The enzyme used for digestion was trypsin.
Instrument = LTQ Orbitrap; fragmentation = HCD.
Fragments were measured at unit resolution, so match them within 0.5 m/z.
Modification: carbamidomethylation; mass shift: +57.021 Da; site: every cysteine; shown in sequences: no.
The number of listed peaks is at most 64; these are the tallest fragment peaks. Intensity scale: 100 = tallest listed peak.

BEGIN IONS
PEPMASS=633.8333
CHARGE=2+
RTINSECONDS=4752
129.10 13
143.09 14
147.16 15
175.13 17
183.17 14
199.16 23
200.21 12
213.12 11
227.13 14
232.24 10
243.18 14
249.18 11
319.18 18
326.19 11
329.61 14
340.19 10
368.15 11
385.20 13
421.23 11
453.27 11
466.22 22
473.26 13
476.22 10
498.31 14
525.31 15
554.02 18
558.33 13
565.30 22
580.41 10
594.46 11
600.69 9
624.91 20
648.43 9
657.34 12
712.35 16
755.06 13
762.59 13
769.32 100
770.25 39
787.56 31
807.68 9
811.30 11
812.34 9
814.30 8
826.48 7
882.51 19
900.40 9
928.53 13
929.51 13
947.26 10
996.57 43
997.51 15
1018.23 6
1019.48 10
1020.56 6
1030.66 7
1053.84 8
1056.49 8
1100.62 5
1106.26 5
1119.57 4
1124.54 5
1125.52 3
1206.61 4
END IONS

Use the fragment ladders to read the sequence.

The precursor's neutral mass is 1265.652 Da, given m/z 633.8333 and charge 2+.

y series, C-terminal residue first, counted from water plus a proton (19.018):
y1 175.13: +156.11 = R
y2 232.24: +57.11 = G
y3 319.18: +86.94 = S
y4 466.22: +147.04 = F
y5 565.30: +99.08 = V
y6 712.35: +147.05 = F
y7 769.32: +56.97 = G
y8 882.51: +113.19 = L/I
y9 996.57: +114.06 = N
y10 1124.54: +127.97 = K/Q
The whole peptide (MH+) lies 142.12 above the last y ion, matching tentatively A + A

The b ions, taken from the N-terminus, build up from a proton (1.007):
b2 143.09: +142.08 = tentatively A + A
b4 385.20: +242.11 = a gap, perhaps E + L/I, or K/Q + N
b5 498.31: +113.11 = L/I

From these steps alone: [142.08](K/Q)NLGFVFSGR. L stands for leucine or isoleucine, which have the same mass.

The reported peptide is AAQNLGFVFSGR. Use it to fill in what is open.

142.08 Da is AA, whose residues add up to 142.074.
The peptide's calculated mass is 1265.652 Da.

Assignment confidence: 99%
Annotation:
ion	m/z
y1	175.13
y2	232.24
y3	319.18
y4	466.22
y5	565.30
y6	712.35
y7	769.32
y8	882.51
y9	996.57
y10	1124.54
b2	143.09
b4	385.20
b5	498.31
b4-NH3	368.15
a3	243.18
parent-H2O^2	624.91
y7 iso1	770.25
y9 iso1	997.51
y10 iso1	1125.52